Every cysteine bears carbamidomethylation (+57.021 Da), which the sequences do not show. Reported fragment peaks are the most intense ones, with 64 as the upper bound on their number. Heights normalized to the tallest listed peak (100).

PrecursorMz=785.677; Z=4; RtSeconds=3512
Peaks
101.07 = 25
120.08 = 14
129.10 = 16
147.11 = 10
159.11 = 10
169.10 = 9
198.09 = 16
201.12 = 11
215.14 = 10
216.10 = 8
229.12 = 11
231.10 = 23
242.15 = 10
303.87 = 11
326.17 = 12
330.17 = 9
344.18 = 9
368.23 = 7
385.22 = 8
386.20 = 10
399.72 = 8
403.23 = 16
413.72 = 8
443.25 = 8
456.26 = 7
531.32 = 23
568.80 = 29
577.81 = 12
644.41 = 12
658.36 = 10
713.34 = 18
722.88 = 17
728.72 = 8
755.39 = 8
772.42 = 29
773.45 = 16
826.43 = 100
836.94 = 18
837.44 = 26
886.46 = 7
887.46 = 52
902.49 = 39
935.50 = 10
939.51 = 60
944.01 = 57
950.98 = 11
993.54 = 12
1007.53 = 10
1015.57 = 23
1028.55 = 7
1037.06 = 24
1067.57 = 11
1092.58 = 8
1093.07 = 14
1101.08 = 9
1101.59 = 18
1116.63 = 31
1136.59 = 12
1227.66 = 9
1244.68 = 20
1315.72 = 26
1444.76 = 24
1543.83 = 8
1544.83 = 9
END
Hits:
* APAKTEDLIQSVLTEVEAQTIEELKQQK [high]
Modifications: none | Theoretical neutral mass: 3138.6660 Da | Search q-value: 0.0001 | Organism: Homo sapiens | Measured neutral mass: 3138.679 Da
Annotation: y1 147.11 | y3 403.23 | y4 531.32 | y5 644.41 | y6 773.45 | y7 902.49 | y8 1015.57 | y9 1116.63 | y10 1244.68 | y11 1315.72 | y11^2 658.36 | y12 1444.76 | y12^2 722.88 | y13 1543.83 | y13^2 772.42 | y14^2 836.94 | y15^2 887.46 | y16^2 944.01 | y17^2 993.54 | y18^2 1037.06 | y19^2 1101.08 | b2 169.10 | b4 368.23 | b7 713.34 | b8 826.43 | b8^2 413.72 | b9 939.51 | b10 1067.57 | b11^2 577.81 | y1-H2O 129.10 | y3-H2O 385.22 | y3-NH3 386.20 | y10-NH3 1227.66 | y16-NH3^2 935.50 | y18-NH3^2 1028.55 | y19-NH3^2 1092.58 | b11-H2O 1136.59 | b11-H2O^2 568.80 | internal-QS-H2O 198.09 | internal-DL-CO 201.12 | internal-LT 215.14 | internal-QS 216.10 | internal-DL 229.12 | internal-TE 231.10 | internal-IQ 242.15 | internal-LTE-H2O 326.17 | internal-TEV 330.17 | internal-LTE 344.18 | internal-VLTE 443.25 | imm. Q 101.07 | y14^2 isotope 837.44 | y19-NH3^2 isotope 1093.07 | y19^2 isotope 1101.59 | y13 isotope 1544.83

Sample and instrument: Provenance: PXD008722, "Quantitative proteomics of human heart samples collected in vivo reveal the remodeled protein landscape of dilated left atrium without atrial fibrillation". The sample was obtained from Homo sapiens. Digested with trypsin. Measured on Q Exactive (HCD).